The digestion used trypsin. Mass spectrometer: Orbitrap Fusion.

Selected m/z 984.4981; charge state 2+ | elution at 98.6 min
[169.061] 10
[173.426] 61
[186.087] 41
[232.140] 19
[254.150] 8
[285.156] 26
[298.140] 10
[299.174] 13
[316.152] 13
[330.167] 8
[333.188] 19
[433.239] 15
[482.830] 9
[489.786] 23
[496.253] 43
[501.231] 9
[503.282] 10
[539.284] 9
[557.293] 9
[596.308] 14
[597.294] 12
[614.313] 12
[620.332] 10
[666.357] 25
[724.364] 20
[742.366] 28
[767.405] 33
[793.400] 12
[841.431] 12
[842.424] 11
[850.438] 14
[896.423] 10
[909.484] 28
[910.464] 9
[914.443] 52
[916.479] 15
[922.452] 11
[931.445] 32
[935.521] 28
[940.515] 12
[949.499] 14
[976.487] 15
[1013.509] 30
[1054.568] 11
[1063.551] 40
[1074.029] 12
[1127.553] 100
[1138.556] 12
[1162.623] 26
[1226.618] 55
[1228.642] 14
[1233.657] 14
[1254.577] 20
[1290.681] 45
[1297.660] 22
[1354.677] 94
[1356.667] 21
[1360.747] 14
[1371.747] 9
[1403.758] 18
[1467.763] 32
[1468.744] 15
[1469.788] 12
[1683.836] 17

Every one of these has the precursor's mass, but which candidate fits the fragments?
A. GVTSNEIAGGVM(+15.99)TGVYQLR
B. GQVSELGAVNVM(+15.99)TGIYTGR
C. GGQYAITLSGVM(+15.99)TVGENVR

Option: B; peptide: GQVSELGAVNVM(+15.99)TGIYTGR. b and y ions with a match: 0 for A, 19 for B and 0 for C.

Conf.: firm
Assignments: [(1127.55, "y10"), (1354.68, "y13"), (1226.62, "y11"), (914.44, "y8"), (1290.68, "y13-CH4SO"), (496.25, "y4"), (186.09, "b2"), (1063.55, "y10-CH4SO"), (767.41, "y7"), (1467.76, "y14"), (1013.51, "y9"), (742.37, "b8"), (1162.62, "y11-CH4SO"), (285.16, "b3"), (666.36, "y6"), (1297.66, "y12"), (724.36, "b8-H2O"), (333.19, "y3"), (232.14, "y2"), (1403.76, "y14-CH4SO"), (1683.84, "y16"), (596.31, "b6-H2O"), (1233.66, "y12-CH4SO"), (850.44, "y8-CH4SO"), (316.15, "internal VSE"), (597.29, "b6-NH3"), (614.31, "b6"), (842.42, "y16++"), (298.14, "internal VSE-H2O"), (896.42, "y8-H2O"), (169.06, "b2-NH3"), (501.23, "b5"), (330.17, "internal SEL")]